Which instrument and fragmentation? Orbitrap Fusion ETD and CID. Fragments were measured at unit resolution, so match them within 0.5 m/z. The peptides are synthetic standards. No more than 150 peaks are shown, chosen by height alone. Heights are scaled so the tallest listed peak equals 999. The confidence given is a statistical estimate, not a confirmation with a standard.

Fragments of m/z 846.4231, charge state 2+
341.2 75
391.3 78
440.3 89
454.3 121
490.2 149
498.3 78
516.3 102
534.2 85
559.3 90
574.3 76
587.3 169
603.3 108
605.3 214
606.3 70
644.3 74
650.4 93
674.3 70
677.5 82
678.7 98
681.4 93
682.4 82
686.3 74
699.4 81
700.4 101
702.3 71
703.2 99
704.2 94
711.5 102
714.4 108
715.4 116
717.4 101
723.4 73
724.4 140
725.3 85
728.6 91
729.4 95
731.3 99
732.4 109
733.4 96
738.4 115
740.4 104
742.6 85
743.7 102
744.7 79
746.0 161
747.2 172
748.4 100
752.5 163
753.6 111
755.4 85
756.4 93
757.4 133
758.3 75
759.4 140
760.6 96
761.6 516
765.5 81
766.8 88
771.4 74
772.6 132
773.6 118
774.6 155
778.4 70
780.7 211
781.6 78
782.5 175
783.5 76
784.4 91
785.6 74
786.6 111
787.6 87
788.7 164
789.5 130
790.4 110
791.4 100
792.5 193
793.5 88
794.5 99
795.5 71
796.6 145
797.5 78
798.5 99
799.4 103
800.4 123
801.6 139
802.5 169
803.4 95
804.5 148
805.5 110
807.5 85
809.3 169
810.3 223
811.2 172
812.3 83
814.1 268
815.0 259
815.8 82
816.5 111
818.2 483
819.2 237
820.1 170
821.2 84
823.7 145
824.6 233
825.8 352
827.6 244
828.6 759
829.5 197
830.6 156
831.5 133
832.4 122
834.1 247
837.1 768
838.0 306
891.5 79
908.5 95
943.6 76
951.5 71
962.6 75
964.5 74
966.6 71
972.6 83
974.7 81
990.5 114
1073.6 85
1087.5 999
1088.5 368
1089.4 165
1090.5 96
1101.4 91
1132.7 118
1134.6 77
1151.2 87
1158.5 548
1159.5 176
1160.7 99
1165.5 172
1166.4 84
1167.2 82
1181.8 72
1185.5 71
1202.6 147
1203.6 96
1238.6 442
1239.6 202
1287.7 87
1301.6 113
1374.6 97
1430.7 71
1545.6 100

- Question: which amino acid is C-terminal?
  The residue is lysine (K).

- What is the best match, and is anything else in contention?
  AVFSEAPNSWIVEDK
Conf.: 0.90

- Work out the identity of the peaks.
  391.3 → y3
490.2 → y4
516.3 → b5-18
534.2 → b5
587.3 → b6-18
603.3 → y5
605.3 → b6
606.3 → b6 isotope
644.3 → y11(2+)
674.3 → a7
702.3 → b7
761.6 → y13(2+)
771.4 → y6-18
816.5 → b8
837.1 → prec-18(2+)
990.5 → y8
1087.5 → y9
1088.5 → y9 isotope
1158.5 → y10
1159.5 → y10 isotope
1185.5 → b11-17
1202.6 → b11
1203.6 → b11 isotope
1287.7 → y11
1301.6 → b12
1374.6 → y12
1430.7 → b13
1545.6 → b14

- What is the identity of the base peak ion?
  The ion observed at m/z 1087.5 is y9. It represents the last 9 residues (PNSWIVEDK), charge 1+.